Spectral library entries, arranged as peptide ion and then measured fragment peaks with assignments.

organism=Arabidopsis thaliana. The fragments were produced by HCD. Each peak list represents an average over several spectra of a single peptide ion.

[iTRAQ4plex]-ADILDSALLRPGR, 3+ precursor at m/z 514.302
BEGIN PEAKS
pico m/z 110.071, int. 294
pico m/z 131.081, int. 112 SA-28 internal
pico m/z 145.107, int. 423 cleaved tag
pico m/z 158.091, int. 207 y1-17
pico m/z 159.075, int. 83 SA internal
pico m/z 172.107, int. 83
pico m/z 175.118, int. 701 y1
pico m/z 188.150, int. 120 a1
pico m/z 199.179, int. 167 IL-28 internal
pico m/z 201.122, int. 343 DI-28 internal
pico m/z 216.145, int. 114 b1
pico m/z 227.174, int. 78 IL internal
pico m/z 229.117, int. 131 DI internal
pico m/z 253.164, int. 108
pico m/z 256.091, int. 89
pico m/z 269.159, int. 139
pico m/z 272.159, int. 102 SAL internal
pico m/z 291.214, int. 215
pico m/z 311.181, int. 131 y3-18
pico m/z 312.164, int. 360 y3-17
pico m/z 329.191, int. 665 y3
pico m/z 331.171, int. 1000 b2
pico m/z 408.232, int. 77
pico m/z 416.260, int. 77 a3
pico m/z 435.267, int. 750 y8^2+
pico m/z 444.255, int. 507 b3
pico m/z 468.264, int. 127 y4-17
pico m/z 538.343, int. 95
pico m/z 557.338, int. 136 b4
pico m/z 581.348, int. 304 y5-17
pico m/z 605.863, int. 117 y11^2+
pico m/z 672.364, int. 254 b5
pico m/z 694.431, int. 166 y6-17
pico m/z 713.427, int. 136
pico m/z 741.385, int. 111 b6-18
pico m/z 759.397, int. 89 b6
pico m/z 828.449, int. 86
pico m/z 852.499, int. 91 y8-17
pico m/z 924.524, int. 82
pico m/z 967.526, int. 100 y9-17
END PEAKS
Match probability: 0.99

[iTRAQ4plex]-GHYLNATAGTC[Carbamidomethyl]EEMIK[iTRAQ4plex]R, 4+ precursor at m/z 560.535
BEGIN PEAKS
pico m/z 110.071, int. 140 immonium H
pico m/z 133.043, int. 98 immonium C(cam)
pico m/z 136.075, int. 1000 immonium Y
pico m/z 141.065, int. 59
pico m/z 145.097, int. 156 AT-28 internal
pico m/z 145.108, int. 136 cleaved tag
pico m/z 155.081, int. 59 AT-18 internal
pico m/z 156.101, int. 72
pico m/z 158.092, int. 116 y1-17
pico m/z 173.092, int. 66 AT internal
pico m/z 175.119, int. 290 y1
pico m/z 249.159, int. 66
pico m/z 251.630, int. 160 b3^2+
pico m/z 269.124, int. 65
pico m/z 291.215, int. 197
pico m/z 294.174, int. 252
pico m/z 308.172, int. 119 b4^2+
pico m/z 311.194, int. 213 a2
pico m/z 339.190, int. 868 b2
pico m/z 342.682, int. 91
pico m/z 346.223, int. 62 y4^2+
pico m/z 351.197, int. 72
pico m/z 365.193, int. 358 b5^2+
pico m/z 378.200, int. 65
pico m/z 387.283, int. 56
pico m/z 400.712, int. 74 b6^2+
pico m/z 410.744, int. 83 y5^2+
pico m/z 433.714, int. 59
pico m/z 447.315, int. 74 y2
pico m/z 474.258, int. 265 a3
pico m/z 502.252, int. 485 b3
pico m/z 555.281, int. 122 y7^2+
pico m/z 605.805, int. 70 y8^2+
pico m/z 615.336, int. 94 b4
pico m/z 634.316, int. 139 y9^2+
pico m/z 669.833, int. 82 y10^2+
pico m/z 691.439, int. 107 y4
pico m/z 729.378, int. 70 b5
pico m/z 820.483, int. 94 y5
pico m/z 949.527, int. 80 y6
END PEAKS
Match probability: 0.99

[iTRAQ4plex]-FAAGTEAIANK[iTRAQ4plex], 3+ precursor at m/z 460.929
BEGIN PEAKS
pico m/z 102.055, int. 192 immonium E
pico m/z 130.049, int. 94
pico m/z 141.066, int. 87
pico m/z 145.108, int. 551 cleaved tag
pico m/z 157.133, int. 166
pico m/z 175.118, int. 147
pico m/z 228.182, int. 151
pico m/z 246.193, int. 77
pico m/z 287.659, int. 95
pico m/z 291.215, int. 1000 y1
pico m/z 292.177, int. 194 b1
pico m/z 301.199, int. 108
pico m/z 352.180, int. 130
pico m/z 363.215, int. 256 b2
pico m/z 388.231, int. 328 y2-17
pico m/z 405.257, int. 565 y2
pico m/z 416.226, int. 75
pico m/z 434.251, int. 424 b3
pico m/z 459.266, int. 95 y3-17
pico m/z 476.294, int. 774 y3
pico m/z 491.273, int. 275 b4
pico m/z 589.378, int. 93 y4
pico m/z 592.320, int. 119 b5
pico m/z 703.351, int. 172 b6-18
pico m/z 721.362, int. 307 b6
pico m/z 792.399, int. 108 b7
END PEAKS
Match probability: 0.99